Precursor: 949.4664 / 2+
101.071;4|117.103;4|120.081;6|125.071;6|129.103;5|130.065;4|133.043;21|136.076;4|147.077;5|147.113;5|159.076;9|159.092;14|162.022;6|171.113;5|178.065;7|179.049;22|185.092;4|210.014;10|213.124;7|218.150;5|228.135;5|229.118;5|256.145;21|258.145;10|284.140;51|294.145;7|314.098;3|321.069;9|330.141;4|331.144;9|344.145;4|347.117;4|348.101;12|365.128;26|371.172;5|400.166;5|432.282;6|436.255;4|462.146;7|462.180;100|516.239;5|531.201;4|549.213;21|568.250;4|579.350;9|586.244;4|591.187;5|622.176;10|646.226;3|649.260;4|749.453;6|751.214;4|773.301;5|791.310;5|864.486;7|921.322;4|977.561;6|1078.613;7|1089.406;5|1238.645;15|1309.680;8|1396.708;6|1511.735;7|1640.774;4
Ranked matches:
* SAVEDSAC[Carbamidomethyl]TIDAVFTIAK (confidence 99%)
PTMs: carbamidomethylation on C8
Calculated mass: 1896.9139 Da
Precursor error: +2.3 ppm
Bonds covered: 14 of 17
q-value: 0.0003
Neutral mass: 1896.918 Da
Specificity: one end was not made by the enzyme
Labelled peaks: {"120.08": "imm F", "129.10": "y1-H2O", "133.04": "imm C(cam)", "147.11": "y1", "159.08": "b2", "218.15": "y2", "258.15": "b3", "432.28": "y4", "579.35": "y5", "749.45": "y7", "864.49": "y8", "977.56": "y9", "1078.61": "y10", "1238.65": "y11", "1309.68": "y12", "1396.71": "y13", "1511.74": "y14", "1640.77": "y15"}

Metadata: Sampled organism(s): Actinia fragacea. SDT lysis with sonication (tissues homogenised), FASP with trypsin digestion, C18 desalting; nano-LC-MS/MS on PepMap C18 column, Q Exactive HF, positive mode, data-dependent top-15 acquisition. Conditions of this sample: extract: SDT buffer protein extract, trypsin digest. The sample was digested using trypsin. Instrument = Q Exactive HF; fragmentation = HCD.